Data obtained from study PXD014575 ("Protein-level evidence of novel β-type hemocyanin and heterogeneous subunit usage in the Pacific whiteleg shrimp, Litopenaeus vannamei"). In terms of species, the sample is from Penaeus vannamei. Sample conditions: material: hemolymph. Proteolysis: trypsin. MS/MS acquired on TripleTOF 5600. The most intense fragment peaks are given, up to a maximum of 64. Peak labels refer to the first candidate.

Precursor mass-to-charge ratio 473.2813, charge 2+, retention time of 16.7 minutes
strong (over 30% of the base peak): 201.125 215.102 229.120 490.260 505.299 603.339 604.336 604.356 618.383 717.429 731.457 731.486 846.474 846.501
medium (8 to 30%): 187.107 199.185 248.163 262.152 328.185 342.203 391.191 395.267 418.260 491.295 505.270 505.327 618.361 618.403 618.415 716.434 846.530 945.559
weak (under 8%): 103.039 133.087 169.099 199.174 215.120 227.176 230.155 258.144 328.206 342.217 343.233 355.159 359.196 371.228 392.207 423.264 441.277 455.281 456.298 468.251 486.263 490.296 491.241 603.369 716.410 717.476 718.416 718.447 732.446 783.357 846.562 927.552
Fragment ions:
y2 +TK	248.16
y4 +GI	418.26
y5 +S	505.30
y6 +I	618.38
y7 +L	731.46
y8 +D	846.50
b2 +VD	215.10
b3 +L	328.19
b4 +I	441.28
y3-18	343.23
y4-17^2+	201.13
b4-18	423.26
a2	187.11
precursor	945.56
int ISG	258.14
int SGIT	359.20
int LISG	371.23
Best candidate: VDLISGITK
Assignment confidence: 98%
Formula: C42H76N10O14
Error: -6.6 ppm
Explained intensity: 41%
Bonds covered: 6 of 8
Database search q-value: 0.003
Source protein: Carboxylic ester hydrolase (C7M84_025327, A0A423TYJ0)
Residues: 342-350
Taxon: Penaeus vannamei
Order not shown by the fragments: G6-I7, T8-K9
Probable co-eluting peptide: DLLIVESR, charge 2, m/z 472.77; its peaks: b2 229.12, y2 262.15, b3 342.20, y3 391.19, y4 490.26, y6 716.43